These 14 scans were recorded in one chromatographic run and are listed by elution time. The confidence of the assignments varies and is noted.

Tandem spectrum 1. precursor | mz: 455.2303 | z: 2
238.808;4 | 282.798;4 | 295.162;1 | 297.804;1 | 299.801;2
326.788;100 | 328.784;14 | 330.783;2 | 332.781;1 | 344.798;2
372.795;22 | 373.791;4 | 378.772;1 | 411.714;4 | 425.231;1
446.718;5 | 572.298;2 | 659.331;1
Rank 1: unidentified

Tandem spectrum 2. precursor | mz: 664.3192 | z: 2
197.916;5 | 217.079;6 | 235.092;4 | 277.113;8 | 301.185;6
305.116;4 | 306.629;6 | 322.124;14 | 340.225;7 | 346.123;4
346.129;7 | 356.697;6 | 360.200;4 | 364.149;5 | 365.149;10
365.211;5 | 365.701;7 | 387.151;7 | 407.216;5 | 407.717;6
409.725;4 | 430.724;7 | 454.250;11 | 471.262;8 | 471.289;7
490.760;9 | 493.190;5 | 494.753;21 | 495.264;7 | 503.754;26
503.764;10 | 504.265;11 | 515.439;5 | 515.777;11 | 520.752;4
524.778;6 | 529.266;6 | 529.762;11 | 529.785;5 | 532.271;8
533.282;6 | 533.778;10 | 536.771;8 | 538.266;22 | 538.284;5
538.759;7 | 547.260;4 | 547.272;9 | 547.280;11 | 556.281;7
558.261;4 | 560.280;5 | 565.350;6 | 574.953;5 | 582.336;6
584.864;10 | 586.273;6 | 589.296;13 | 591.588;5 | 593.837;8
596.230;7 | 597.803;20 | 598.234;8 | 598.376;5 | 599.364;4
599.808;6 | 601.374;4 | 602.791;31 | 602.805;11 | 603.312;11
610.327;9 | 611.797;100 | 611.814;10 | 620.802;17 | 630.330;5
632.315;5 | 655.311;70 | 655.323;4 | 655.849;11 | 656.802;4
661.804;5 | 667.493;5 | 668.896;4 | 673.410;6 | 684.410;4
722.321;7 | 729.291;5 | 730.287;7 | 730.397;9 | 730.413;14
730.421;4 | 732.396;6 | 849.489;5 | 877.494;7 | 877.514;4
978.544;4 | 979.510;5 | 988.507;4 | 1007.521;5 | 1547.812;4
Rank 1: EGRKKMFESES (fairly high)
PTMs: none | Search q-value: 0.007 | Source protein: Troponin I, fast skeletal muscle (Tnni2, P13412) | Taxon: Mus musculus | Residues whose order the peaks leave open: G2-K4, F7-E8
Marked peaks: 217.079 -> y2-H2O, 235.092 -> y2, 322.124 -> y3, 346.123 -> ESE internal, 356.697 -> b6-H2O^2+, 364.149 -> FES internal, 365.701 -> b6^2+, 430.724 -> b7-NH3^2+, 471.262 -> b4, 493.190 -> FESE internal, 494.753 -> b8-H2O^2+, 503.764 -> b8^2+, 504.265 -> b8^2+ isotope, 538.266 -> b9-H2O^2+, 538.759 -> b9-NH3^2+, 547.280 -> b9^2+, 582.336 -> b5-NH3, 598.234 -> y5, 599.364 -> b5, 599.808 -> y10^2+, 602.791 -> b10-H2O^2+, 611.797 -> b10^2+, 655.311 -> prec-H2O^2+, 730.397 -> b6, 988.507 -> b8-H2O

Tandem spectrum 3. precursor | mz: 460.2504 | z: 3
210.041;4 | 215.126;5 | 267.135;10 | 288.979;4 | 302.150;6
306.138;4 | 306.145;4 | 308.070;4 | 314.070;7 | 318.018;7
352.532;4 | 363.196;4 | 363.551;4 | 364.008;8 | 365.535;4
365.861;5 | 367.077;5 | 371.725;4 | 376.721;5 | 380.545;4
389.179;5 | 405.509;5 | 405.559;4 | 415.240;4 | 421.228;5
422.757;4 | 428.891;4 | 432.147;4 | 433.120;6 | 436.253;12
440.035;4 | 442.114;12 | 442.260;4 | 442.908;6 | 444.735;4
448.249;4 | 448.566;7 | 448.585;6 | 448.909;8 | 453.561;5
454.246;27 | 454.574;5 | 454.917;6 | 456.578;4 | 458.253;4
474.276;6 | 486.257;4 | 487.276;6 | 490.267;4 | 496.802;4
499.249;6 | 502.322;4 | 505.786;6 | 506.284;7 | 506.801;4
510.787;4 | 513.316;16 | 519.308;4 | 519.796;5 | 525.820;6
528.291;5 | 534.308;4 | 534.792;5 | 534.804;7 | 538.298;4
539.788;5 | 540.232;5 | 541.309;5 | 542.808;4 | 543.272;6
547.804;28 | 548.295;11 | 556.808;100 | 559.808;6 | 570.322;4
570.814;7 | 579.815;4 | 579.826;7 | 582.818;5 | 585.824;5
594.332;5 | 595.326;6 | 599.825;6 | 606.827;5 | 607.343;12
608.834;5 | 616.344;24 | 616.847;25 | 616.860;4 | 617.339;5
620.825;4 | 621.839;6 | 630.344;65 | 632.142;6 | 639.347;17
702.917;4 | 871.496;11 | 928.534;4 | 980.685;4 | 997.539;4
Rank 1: KLRDKETPSGFT (fairly high)
PTMs: none | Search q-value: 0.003 | Source protein: Creatine kinase M-type (Ckm, P07310) | Taxon: Mus musculus | Residues whose order the peaks leave open: K1-D4, K5-T7, P8-S9
Marked peaks: 267.135 -> y2, 306.145 -> y3-H2O, 376.721 -> b6-H2O^2+, 436.253 -> b7^2+, 454.246 -> prec-H2O^3+, 454.574 -> prec-NH3^3+, 513.316 -> b4, 528.291 -> b9^2+, 547.804 -> b10-H2O^2+, 548.295 -> b10-NH3^2+, 556.808 -> b10^2+, 621.839 -> b11-NH3^2+, 630.344 -> b11^2+, 871.496 -> b7

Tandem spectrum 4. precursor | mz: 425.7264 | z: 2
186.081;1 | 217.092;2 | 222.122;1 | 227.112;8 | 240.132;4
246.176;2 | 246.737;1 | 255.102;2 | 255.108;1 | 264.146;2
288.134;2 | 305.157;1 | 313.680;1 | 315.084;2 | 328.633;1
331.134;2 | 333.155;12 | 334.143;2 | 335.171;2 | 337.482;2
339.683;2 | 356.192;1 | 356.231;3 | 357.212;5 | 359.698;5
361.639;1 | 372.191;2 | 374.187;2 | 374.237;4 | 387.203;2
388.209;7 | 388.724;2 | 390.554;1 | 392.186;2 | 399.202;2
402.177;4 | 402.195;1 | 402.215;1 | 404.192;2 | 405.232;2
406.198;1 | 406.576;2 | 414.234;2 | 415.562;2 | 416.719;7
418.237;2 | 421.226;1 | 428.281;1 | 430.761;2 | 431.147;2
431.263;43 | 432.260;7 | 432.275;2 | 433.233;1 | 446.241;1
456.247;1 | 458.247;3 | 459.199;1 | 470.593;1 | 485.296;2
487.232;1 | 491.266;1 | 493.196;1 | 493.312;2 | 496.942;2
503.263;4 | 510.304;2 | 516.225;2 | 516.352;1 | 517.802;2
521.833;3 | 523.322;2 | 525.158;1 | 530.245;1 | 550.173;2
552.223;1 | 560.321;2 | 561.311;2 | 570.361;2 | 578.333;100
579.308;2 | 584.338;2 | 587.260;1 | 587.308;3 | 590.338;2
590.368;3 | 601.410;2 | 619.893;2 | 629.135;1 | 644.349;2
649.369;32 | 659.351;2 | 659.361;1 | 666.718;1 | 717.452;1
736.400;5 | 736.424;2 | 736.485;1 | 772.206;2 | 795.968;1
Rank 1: GGSAFGQVK (fairly high)
PTMs: none | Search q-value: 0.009 | Residues whose order the peaks leave open: Q7-K9
Marked peaks: 255.108 -> b4-H2O, 333.155 -> FGQ internal, 356.231 -> y3-H2O, 357.212 -> y3-NH3, 359.698 -> y7-H2O^2+, 374.237 -> y3, 388.209 -> y8-H2O^2+, 402.177 -> b5-H2O, 404.192 -> AFGQ internal, 414.234 -> y4-NH3, 416.719 -> prec-H2O^2+, 431.263 -> y4, 459.199 -> b6-H2O, 561.311 -> y5-NH3, 578.333 -> y5, 587.260 -> b7-H2O, 649.369 -> y6, 736.400 -> y7

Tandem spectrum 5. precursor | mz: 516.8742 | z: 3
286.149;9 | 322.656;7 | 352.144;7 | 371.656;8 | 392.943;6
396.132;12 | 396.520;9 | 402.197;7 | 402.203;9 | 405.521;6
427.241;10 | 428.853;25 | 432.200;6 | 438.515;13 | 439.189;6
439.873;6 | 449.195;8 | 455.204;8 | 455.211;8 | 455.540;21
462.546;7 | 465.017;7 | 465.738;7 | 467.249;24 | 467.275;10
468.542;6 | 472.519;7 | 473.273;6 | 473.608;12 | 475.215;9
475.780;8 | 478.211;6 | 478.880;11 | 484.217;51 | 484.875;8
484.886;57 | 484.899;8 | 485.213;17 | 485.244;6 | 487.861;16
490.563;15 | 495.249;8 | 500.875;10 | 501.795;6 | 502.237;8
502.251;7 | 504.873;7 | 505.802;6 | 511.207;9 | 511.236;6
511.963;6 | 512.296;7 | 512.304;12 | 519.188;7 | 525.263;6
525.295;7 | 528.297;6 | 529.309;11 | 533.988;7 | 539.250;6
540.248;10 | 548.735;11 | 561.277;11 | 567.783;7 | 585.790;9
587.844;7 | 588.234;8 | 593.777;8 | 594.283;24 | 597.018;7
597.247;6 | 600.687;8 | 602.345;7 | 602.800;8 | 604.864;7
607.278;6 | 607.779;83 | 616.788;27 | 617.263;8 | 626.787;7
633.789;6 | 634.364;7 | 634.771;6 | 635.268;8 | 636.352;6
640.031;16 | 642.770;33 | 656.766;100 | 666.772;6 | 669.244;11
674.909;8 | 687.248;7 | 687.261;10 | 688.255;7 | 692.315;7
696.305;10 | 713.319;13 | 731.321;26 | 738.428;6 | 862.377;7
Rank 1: unknown

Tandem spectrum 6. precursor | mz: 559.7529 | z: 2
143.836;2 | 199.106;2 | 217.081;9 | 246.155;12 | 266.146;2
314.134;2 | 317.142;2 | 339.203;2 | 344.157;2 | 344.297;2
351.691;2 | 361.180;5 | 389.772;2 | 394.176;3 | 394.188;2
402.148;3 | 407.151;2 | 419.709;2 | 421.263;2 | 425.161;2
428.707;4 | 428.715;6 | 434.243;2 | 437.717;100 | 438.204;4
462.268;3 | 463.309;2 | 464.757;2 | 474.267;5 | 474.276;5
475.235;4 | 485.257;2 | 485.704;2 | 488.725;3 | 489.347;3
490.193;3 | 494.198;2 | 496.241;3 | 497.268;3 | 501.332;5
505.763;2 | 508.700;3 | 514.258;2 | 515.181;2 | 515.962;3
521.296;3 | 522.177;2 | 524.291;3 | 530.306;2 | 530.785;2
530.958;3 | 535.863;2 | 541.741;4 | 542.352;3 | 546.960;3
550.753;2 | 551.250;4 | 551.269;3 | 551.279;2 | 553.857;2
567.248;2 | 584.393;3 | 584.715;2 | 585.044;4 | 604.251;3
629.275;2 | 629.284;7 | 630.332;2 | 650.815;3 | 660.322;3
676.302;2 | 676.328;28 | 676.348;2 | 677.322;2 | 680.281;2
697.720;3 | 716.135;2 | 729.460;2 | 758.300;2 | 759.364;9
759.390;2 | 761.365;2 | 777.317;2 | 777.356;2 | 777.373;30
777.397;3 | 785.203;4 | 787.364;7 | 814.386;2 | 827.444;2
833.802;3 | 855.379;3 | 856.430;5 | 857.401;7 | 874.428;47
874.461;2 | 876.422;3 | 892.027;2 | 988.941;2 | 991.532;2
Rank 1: DEPTDSLDAR (fairly high)
PTMs: none | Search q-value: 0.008 | Source protein: Fibrinogen beta chain (Fgb, Q8K0E8) | Taxon: Mus musculus | Residues whose order the peaks leave open: D1-E2, D5-S6, A9-R10
Marked peaks: 199.106 -> PT internal, 217.081 -> a2, 246.155 -> y2, 314.134 -> a3, 344.157 -> y3-NH3, 361.180 -> y3, 425.161 -> b4-H2O, 428.715 -> y8-H2O^2+, 437.717 -> y8^2+, 474.267 -> y4, 550.753 -> prec-H2O^2+, 629.275 -> PTDSLD internal, 676.328 -> y6, 759.364 -> y7-H2O, 777.373 -> y7, 857.401 -> y8-NH3, 874.428 -> y8

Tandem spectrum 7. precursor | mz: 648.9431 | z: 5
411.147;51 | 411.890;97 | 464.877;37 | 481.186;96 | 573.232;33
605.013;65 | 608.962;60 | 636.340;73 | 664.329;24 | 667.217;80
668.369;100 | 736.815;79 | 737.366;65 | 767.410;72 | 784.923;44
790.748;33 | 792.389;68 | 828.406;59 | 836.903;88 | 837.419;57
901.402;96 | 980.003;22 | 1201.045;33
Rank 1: no peptide assigned

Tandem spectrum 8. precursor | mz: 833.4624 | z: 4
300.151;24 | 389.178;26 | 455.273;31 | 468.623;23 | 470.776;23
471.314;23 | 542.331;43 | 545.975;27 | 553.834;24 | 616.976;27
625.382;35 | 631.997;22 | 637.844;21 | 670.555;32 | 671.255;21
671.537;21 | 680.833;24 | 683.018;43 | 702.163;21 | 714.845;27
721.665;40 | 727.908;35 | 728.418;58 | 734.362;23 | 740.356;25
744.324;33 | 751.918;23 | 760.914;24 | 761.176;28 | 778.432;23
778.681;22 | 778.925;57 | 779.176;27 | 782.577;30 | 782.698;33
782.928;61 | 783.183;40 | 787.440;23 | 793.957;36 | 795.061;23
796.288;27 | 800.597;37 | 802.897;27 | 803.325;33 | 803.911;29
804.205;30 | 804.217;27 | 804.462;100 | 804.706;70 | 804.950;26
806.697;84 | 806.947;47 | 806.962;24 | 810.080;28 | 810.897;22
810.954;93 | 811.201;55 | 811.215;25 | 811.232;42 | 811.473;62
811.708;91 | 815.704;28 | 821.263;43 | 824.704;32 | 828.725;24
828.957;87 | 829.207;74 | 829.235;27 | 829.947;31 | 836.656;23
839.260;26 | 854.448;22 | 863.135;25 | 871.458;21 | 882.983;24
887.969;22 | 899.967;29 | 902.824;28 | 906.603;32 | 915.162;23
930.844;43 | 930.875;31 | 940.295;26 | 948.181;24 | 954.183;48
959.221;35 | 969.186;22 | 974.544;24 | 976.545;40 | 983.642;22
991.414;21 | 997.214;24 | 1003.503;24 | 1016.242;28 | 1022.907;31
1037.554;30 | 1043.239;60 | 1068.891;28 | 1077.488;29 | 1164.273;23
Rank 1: not identified

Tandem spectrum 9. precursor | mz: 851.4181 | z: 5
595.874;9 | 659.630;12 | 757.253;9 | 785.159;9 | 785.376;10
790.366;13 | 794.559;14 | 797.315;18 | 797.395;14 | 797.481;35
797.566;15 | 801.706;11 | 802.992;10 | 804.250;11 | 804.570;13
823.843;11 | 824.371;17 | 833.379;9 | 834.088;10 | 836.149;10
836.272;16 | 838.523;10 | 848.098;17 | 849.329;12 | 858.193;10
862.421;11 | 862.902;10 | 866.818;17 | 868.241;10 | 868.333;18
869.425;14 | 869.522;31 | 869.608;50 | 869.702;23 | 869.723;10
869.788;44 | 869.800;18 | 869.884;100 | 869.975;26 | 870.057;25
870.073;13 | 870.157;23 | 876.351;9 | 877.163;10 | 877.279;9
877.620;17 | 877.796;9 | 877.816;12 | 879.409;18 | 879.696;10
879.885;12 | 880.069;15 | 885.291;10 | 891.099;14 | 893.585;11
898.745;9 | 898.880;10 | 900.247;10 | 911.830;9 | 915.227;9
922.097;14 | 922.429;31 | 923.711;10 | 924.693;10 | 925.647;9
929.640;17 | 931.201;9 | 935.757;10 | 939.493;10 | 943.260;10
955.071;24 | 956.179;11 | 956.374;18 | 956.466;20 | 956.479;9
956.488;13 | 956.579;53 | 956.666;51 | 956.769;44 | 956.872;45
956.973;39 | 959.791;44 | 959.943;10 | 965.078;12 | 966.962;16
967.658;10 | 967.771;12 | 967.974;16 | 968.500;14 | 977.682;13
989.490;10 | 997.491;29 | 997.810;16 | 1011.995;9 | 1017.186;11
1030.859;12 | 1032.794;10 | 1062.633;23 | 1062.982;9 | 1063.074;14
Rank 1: not identified

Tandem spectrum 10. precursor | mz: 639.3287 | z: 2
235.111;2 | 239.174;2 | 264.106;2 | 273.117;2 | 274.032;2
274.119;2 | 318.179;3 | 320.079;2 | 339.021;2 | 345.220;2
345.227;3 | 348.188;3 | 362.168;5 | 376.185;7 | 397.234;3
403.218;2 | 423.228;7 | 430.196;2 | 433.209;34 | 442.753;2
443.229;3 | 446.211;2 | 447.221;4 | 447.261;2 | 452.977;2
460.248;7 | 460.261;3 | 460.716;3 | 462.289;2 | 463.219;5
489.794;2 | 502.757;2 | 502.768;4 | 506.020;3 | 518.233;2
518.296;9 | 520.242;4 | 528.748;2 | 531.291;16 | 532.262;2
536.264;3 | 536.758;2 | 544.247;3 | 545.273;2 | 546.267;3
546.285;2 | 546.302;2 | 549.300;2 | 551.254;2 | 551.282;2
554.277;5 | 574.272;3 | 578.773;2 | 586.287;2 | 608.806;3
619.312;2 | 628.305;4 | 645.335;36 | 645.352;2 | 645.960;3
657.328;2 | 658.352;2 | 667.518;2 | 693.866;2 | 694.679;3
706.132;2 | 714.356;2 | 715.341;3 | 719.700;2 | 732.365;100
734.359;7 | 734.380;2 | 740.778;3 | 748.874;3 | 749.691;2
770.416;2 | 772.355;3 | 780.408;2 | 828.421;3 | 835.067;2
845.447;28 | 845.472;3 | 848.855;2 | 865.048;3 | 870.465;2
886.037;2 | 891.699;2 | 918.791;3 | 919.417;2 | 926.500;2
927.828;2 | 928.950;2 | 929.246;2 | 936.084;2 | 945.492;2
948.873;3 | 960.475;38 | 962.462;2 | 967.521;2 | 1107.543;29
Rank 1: AVFDISNADRLG (high)
PTMs: none | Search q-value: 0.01 | Source protein: Creatine kinase M-type (Ckm, P07310) | Taxon: Mus musculus | Residues whose order the peaks leave open: A1-V2, L11-G12
Marked peaks: 318.179 -> b3, 345.227 -> y3, 376.185 -> FDI internal, 423.228 -> y8^2+, 430.196 -> DISN internal, 433.209 -> b4, 443.229 -> y4-NH3, 460.248 -> y4, 463.219 -> FDIS internal, 518.296 -> a5, 531.291 -> y5, 536.264 -> b10-H2O^2+, 536.758 -> b10-NH3^2+, 545.273 -> b10^2+, 546.285 -> b5, 554.277 -> y10^2+, 628.305 -> y6-NH3, 645.335 -> y6, 714.356 -> y7-H2O, 715.341 -> y7-NH3, 732.365 -> y7, 828.421 -> y8-NH3, 845.447 -> y8, 960.475 -> y9, 1107.543 -> y10

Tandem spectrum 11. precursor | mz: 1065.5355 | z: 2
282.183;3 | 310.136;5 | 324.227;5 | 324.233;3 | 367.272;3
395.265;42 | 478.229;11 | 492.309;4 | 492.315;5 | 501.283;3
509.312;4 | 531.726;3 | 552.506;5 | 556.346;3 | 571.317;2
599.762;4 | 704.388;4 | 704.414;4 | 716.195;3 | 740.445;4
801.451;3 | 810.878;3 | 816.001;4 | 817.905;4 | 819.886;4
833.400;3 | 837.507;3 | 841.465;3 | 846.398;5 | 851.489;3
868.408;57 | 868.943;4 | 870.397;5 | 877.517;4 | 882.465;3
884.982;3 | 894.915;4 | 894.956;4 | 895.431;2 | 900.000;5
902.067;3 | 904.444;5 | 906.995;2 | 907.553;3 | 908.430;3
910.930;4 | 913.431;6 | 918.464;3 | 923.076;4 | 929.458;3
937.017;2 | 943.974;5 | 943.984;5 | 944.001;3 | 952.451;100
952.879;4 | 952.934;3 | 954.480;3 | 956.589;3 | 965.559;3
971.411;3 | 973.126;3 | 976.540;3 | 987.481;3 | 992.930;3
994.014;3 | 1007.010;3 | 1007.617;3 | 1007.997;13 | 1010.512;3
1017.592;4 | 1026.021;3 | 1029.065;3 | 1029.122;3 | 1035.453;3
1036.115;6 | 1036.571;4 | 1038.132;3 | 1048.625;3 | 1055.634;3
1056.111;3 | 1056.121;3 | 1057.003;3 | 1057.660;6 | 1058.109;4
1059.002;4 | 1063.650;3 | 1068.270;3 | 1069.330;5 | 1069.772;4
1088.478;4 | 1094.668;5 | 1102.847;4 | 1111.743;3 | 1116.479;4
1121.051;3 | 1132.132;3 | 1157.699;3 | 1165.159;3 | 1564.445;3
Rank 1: LLPAPPDPEEEEEIARVEP (fairly high)
PTMs: none | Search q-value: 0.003 | Source protein: Heat shock protein beta-2 (Hspb2, Q99PR8) | Taxon: Mus musculus | Residues whose order the peaks leave open: P6-D7, E9-I14, A15-E18
Marked peaks: 282.183 -> LPA internal, 324.227 -> b3, 367.272 -> a4, 395.265 -> b4, 478.229 -> PAPPD internal, 492.315 -> b5, 571.317 -> y5, 704.388 -> b7, 801.451 -> b8, 810.878 -> y14-H2O^2+, 819.886 -> y14^2+, 868.408 -> y15^2+, 894.915 -> y16-H2O^2+, 952.451 -> y17^2+, 1007.997 -> b18^2+, 1057.003 -> prec-NH3^2+

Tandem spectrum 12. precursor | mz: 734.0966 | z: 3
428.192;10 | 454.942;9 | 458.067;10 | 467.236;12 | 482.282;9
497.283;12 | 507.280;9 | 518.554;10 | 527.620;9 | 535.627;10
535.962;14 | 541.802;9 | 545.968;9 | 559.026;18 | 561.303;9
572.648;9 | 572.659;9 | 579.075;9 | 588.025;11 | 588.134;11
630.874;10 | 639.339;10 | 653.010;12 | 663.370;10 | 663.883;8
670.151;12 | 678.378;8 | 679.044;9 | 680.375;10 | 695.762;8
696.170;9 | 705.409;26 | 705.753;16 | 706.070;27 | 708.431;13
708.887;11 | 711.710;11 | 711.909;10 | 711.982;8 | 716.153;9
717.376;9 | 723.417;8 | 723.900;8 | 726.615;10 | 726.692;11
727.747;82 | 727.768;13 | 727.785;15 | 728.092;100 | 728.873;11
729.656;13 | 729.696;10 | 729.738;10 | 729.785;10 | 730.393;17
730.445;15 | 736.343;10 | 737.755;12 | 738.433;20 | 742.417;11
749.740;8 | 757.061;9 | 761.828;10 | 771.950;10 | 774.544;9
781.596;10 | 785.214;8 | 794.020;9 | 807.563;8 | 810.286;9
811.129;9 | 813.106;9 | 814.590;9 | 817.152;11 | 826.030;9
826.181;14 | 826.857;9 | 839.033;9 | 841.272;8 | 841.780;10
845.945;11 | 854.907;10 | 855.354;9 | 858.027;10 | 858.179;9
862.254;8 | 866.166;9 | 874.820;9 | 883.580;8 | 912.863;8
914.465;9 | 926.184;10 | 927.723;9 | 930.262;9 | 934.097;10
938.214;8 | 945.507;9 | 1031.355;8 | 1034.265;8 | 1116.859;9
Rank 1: no reliable match

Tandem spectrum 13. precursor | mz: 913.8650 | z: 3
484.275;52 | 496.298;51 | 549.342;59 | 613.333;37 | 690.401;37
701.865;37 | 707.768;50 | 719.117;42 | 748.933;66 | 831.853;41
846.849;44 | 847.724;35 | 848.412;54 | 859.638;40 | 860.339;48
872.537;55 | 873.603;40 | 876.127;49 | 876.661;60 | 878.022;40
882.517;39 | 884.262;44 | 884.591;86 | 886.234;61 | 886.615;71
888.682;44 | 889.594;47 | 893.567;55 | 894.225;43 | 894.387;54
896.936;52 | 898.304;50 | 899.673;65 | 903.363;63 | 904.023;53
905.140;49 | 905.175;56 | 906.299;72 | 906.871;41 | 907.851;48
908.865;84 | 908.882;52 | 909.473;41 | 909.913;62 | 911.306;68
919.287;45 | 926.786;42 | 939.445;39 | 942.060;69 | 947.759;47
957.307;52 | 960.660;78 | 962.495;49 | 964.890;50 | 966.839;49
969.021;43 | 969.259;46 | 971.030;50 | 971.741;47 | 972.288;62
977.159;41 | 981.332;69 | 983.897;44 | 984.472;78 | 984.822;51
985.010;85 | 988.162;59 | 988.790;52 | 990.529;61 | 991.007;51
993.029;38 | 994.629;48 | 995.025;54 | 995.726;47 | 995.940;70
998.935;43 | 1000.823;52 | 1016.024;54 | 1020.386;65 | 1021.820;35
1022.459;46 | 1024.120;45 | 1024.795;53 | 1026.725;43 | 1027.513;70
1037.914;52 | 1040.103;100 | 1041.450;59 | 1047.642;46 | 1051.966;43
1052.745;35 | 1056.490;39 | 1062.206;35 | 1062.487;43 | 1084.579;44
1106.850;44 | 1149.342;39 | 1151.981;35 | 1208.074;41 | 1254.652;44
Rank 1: no confident match

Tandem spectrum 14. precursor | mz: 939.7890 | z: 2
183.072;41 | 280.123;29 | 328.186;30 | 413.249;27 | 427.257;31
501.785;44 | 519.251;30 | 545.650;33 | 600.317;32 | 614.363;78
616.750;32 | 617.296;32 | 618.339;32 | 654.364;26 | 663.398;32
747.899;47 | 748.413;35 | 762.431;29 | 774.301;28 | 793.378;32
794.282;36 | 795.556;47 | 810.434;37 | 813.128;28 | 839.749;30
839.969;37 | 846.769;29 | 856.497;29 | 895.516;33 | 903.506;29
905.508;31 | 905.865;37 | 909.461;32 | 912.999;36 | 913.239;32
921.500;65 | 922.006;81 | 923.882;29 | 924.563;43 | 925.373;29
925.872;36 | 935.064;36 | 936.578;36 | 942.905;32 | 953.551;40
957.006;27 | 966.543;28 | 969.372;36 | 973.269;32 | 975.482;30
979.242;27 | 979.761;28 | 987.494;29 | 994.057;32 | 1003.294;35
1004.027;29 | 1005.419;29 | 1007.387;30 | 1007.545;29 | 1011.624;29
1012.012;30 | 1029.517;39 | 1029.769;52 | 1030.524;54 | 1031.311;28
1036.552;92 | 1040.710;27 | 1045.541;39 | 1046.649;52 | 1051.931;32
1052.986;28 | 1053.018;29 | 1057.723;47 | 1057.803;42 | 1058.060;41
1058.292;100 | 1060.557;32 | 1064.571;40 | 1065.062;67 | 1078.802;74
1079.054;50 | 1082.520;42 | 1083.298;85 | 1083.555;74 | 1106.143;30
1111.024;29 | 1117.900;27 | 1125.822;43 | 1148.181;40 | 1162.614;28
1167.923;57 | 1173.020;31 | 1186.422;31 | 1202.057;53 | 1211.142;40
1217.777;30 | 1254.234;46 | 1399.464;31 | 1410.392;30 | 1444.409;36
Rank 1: no peptide assigned

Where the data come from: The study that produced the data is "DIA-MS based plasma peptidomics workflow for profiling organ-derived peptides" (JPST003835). Sample organism: Mus musculus. The study builds a DIA-MS peptidomics workflow for mouse plasma, using organ-derived peptides to make empirical spectral libraries. Peptide extracts from plasma and eleven organs were acquired by DDA and DIA, used to build libraries, and then applied to plasma DIA data. Conditions of this sample: material: muscle; extract: endogenous peptide extract. The peptides were not produced by a protease digestion step. Measurements were performed with timsTOF HT as the instrument.